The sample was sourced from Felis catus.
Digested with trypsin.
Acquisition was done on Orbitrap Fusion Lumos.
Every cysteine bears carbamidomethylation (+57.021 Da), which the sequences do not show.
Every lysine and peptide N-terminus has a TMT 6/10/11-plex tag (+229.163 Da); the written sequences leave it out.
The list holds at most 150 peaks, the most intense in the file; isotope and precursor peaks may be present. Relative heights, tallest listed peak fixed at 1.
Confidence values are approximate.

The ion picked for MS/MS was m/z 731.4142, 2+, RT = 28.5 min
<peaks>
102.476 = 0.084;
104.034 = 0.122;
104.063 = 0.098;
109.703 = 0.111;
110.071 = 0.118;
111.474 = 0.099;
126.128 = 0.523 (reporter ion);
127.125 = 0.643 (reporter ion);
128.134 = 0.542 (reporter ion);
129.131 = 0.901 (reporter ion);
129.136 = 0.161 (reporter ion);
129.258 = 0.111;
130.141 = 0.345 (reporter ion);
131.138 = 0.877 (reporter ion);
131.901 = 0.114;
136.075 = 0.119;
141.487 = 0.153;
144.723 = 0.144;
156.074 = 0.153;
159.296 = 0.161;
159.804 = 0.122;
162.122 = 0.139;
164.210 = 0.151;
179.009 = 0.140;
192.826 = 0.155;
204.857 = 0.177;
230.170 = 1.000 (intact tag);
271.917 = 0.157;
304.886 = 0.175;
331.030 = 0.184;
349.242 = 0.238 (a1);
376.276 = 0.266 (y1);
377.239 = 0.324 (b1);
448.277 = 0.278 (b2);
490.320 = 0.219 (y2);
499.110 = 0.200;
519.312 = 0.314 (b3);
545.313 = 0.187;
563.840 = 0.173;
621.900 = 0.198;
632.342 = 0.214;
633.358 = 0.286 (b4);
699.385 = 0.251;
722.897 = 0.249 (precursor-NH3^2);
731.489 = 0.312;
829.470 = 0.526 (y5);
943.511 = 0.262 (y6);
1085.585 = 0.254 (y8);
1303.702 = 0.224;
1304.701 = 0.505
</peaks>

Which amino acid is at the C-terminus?
K = lysine.

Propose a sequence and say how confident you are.
#1 FAANPNQNK, 0.99